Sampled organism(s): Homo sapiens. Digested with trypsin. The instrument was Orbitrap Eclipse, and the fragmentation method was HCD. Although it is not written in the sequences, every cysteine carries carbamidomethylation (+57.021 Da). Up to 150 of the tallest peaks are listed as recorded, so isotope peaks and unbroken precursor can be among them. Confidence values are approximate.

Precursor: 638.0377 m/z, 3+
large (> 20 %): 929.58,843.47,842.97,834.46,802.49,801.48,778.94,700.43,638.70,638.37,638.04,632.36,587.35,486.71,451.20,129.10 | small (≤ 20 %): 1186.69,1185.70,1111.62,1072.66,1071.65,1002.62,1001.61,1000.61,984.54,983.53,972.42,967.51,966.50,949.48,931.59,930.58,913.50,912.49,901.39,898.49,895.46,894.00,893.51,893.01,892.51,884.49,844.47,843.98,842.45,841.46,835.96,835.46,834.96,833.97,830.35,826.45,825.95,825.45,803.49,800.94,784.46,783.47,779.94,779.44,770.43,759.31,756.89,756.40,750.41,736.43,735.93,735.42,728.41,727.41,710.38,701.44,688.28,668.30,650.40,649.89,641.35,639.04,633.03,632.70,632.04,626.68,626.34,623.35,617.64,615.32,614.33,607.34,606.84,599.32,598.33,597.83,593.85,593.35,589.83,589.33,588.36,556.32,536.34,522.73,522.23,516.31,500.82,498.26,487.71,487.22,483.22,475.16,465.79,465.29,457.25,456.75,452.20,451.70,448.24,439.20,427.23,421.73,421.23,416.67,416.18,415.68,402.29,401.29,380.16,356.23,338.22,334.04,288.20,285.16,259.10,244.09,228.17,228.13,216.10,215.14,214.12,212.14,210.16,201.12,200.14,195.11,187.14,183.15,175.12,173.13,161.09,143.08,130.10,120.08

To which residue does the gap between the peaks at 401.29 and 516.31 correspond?
The observed gap, 115.02, agrees with the residue mass of aspartate (D), 115.03.

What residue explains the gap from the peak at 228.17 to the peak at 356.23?
Measured gap 128.06 versus residue mass 128.06: a match to glutamine (Q).

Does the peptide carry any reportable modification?
None to report.

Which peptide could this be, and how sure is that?
KVQSGNINAAKTIADIIR - confident, 99%

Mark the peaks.
| m/z | ion |
|---|---|
| 638.04 | parent^3 |
| 638.37 | parent^3 13C |
| 638.70 | parent^3 13C2 |
| 801.48 | y7 |
| 842.97 | y16^2 |
| 843.47 | y16^2 13C |
| 632.36 | parent-NH3^3 |
| 700.43 | y6 |
| 834.46 | y16-NH3^2 |
| 802.49 | y7 13C |
| 929.58 | y8 |
| 587.35 | y5 |
| 778.94 | y15^2 |
| 892.51 | y17^2 |
| 834.96 | y16-NH3^2 13C |
| 983.53 | b10 |
| 893.01 | y17^2 13C |
| 639.04 | parent^3 13C3 |
| 779.44 | y15^2 13C |
| 401.29 | y3 |
| 632.70 | parent-NH3^3 13C |
| 1000.61 | y9 |
| 843.98 | y16^2 13C2 |
| 984.54 | b10 13C |
| 632.04 | parent-H2O^3 |
| 893.51 | y17^2 13C2 |
| 835.46 | y16-NH3^2 13C2 |
| 930.58 | y8 13C |
| 833.97 | y16-H2O^2 |
| 727.41 | b7 |
| 779.94 | y15^2 13C2 |
| 912.49 | b9 |
| 735.93 | y14^2 13C |
| 1071.65 | y10 |
| 1185.70 | y11 |
| 841.46 | b8 |
| 175.12 | y1 |
| 614.33 | b6 |
| 633.03 | parent-NH3^3 13C2 |
| 465.29 | y8^2 |
| 456.75 | b9^2 |
| 588.36 | y5 13C |
| 228.17 | b2 |
| 1001.61 | y9 13C |
| 701.44 | y6 13C |
| 735.42 | y14^2 |
| 606.84 | b12^2 |
| 516.31 | y4 |
| 1186.69 | y11 13C |
| 607.34 | b12^2 13C |
| 421.23 | b8^2 |
| 649.89 | y12^2 |
| 465.79 | y8^2 13C |
| 966.50 | b10-NH3 |
| 356.23 | b3 |
| 1072.66 | y10 13C |
| 803.49 | y7 13C2 |
| 200.14 | AK internal |
| 597.83 | b12-H2O^2 |
| 593.35 | y11^2 |
| 593.85 | y11^2 13C |
| 598.33 | b12-H2O^2 13C |
| 835.96 | y16-NH3^2 13C3 |
| 844.47 | y16^2 13C3 |
| 728.41 | b7 13C |
| 457.25 | b9^2 13C |
| 556.32 | b11^2 |
| 228.13 | VQ internal |
| 1111.62 | b11 |
| 913.50 | b9 13C |
| 770.43 | y15-NH3^2 |
| 500.82 | y9^2 |
| 710.38 | b7-NH3 |
| 736.43 | y14^2 13C2 |
| 931.59 | y8 13C2 |
| 842.45 | b8 13C |
| 783.47 | y7-H2O |
| 187.14 | TI-CO internal |
| 285.16 | GNI internal |
| 967.51 | b10-NH3 13C |
| 884.49 | a9 |
| 650.40 | y12^2 13C |
| 402.29 | y3 13C |
| 338.22 | b3-H2O |
| 448.24 | b9-NH3^2 |
| 784.46 | y7-NH3 |
| 895.46 | b9-NH3 |
| 421.73 | b8^2 13C |
| 288.20 | y2 |
| 216.10 | QS internal |
| 259.10 | SGN internal |
| 143.08 | AA internal |
| 536.34 | y10^2 |
| 215.14 | TI internal |
| 210.16 | b2-H2O |